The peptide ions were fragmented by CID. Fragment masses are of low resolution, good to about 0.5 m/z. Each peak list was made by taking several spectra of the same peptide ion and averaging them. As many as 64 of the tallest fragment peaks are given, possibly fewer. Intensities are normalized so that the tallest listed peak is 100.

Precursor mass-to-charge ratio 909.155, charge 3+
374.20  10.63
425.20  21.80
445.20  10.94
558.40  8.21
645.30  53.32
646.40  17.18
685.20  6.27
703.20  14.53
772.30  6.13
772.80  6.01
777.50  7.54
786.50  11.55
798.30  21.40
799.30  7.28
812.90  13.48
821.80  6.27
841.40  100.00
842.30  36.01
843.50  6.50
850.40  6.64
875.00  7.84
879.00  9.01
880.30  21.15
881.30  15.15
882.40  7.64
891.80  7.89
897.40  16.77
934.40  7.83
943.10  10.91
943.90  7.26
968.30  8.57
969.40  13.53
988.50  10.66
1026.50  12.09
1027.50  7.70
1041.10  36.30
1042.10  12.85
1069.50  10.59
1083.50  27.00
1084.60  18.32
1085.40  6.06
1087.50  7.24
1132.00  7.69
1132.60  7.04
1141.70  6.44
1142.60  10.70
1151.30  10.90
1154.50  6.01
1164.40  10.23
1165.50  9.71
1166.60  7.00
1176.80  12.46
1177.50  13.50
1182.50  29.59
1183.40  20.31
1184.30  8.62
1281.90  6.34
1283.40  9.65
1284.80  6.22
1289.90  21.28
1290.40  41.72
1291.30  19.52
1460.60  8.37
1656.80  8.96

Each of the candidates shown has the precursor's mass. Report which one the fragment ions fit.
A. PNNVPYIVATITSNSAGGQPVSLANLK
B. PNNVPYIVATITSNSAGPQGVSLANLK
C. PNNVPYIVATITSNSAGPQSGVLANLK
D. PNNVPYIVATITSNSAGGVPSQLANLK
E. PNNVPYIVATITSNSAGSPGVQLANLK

It's A: PNNVPYIVATITSNSAGGQPVSLANLK.

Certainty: 99%
Assignments:
  374.20 y3
  445.20 y4
  558.40 y5
  645.30 y6
  841.40 y8
  969.40 y9
  1026.50 y10
  1083.50 y11
  1154.50 y12
  772.30 y16^2
  1656.80 y17
  1151.30 y23^2
  425.20 b4
  685.20 b6
  798.30 b7
  897.40 b8
  968.30 b9
  1069.50 b10
  1182.50 b11
  786.50 b15^2
  821.80 b16^2
  850.40 b17^2
  879.00 b18^2
  943.10 b19^2
  1041.10 b21^2
  1176.80 b24^2
  1290.40 b26^2
  880.30 b8-NH3
  777.50 b15-H2O^2
  812.90 b16-H2O^2
  1132.00 b23-H2O^2
  646.40 y6 13C
  799.30 b7 13C
  842.30 y8 13C
  881.30 b8-NH3 13C
  1027.50 y10 13C
  1183.40 b11 13C